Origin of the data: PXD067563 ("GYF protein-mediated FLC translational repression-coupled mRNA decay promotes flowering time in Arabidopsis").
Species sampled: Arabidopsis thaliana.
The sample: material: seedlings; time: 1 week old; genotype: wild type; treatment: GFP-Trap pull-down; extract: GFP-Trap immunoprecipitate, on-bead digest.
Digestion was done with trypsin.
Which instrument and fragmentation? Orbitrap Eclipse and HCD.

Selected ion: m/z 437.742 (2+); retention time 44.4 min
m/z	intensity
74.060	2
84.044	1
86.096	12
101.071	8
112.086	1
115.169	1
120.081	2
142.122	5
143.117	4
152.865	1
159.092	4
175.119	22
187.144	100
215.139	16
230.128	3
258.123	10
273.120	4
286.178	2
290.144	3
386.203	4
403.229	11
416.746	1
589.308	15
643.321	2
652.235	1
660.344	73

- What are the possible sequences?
  1) TIAWLDR [99%]

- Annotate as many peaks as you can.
  m/z 74.060: a1
m/z 86.096: immonium L/I
m/z 112.086: immonium R-NH3
m/z 159.092: immonium W
m/z 175.119: y1
m/z 187.144: a2
m/z 215.139: b2
m/z 230.128: int(AW-CO)
m/z 258.123: int(AW)
m/z 273.120: y2-NH3
m/z 286.178: b3
m/z 290.144: y2
m/z 386.203: y3-NH3
m/z 403.229: y3
m/z 589.308: y4
m/z 643.321: y5-NH3
m/z 660.344: y5

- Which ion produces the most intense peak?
  mz=187.144; ion=a2; description=the first 2 residues (TI), charge 1+, minus CO

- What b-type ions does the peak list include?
  b2 and b3.

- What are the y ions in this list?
  y1, y2, y3, y4 and y5.

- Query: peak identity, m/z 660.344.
  m/z 660.344: y5, the last 5 residues (AWLDR), charge 1+.